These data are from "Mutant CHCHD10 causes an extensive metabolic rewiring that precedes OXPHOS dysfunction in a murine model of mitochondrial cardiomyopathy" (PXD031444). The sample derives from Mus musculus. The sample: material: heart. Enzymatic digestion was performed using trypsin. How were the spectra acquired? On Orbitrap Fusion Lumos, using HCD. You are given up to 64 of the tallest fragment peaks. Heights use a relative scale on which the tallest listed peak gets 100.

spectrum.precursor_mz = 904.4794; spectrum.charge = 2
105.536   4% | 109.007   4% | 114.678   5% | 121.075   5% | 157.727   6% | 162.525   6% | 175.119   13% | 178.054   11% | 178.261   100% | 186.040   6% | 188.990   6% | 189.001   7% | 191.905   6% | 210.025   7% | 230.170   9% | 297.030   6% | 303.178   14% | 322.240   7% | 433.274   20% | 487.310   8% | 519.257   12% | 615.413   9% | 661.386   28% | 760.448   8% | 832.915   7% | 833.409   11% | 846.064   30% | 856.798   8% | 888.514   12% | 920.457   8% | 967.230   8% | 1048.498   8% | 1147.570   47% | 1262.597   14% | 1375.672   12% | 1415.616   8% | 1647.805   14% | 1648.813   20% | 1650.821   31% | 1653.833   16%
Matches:
  [TMTpro]-QLDVQSSQVSEAGR: 99%
PTMs: a TMTpro tag on the N-terminus
Chemical formula: C68[13C]7H127N21[15N]2O28
Cleavages seen: 9 of 13
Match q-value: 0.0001
Taxon: Mus musculus
Stretches of unproven order: S7-V9, S10-E11, A12-G13
Assignments:
175.119,y1
303.178,y3
519.257,y5
833.409,y8
920.457,y9
1048.498,y10
1147.570,y11
1262.597,y12
1375.672,y13
433.274,b1
661.386,b3
760.448,b4
888.514,b5